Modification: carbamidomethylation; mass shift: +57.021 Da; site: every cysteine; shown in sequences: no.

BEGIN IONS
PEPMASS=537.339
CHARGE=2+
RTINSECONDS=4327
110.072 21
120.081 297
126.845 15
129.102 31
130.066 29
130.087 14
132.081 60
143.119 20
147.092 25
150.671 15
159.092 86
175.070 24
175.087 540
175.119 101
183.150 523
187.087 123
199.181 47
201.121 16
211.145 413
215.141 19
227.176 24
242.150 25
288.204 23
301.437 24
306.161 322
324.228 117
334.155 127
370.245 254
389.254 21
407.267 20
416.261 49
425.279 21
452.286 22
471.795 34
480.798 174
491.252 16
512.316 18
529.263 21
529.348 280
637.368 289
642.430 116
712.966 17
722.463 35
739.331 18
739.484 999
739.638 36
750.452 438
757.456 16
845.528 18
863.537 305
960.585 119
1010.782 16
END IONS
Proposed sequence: IPLLTFTLR (confidence 0.99)
Modifications: none | Calculated monoisotopic mass: 1072.6645 Da | Backbone bonds with an ion: 7 of 8 | Source protein: Sialidase-1 (neu1, Q1LWP9) | Taxon: Danio rerio | Neutral mass: 1072.663 Da | Residues whose order the peaks leave open: T5-F6
Marked peaks: y1 at 175.12, y2 at 288.20, y3 at 389.25, y5 at 637.37, y6 at 750.45, y7 at 863.54, y8 at 960.59, y8++ at 480.80, b2 at 211.15, b3 at 324.23, y7-H2O at 845.53, y8-H2O++ at 471.80, a2 at 183.15, int(LL-CO) at 199.18, int(LT) at 215.14, int(LL) at 227.18, int(PLLT) at 425.28, immonium F at 120.08

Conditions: The sample analysed here came from Danio rerio. Label-free proteomics of the zebrafish gastrointestinal tract to identify proteins underlying sexual dimorphism in digestion, absorption and drug metabolism. Recorded for this sample: material: gastrointestinal tract. Digestion was done with trypsin. Run on Q Exactive HF, fragmented with HCD.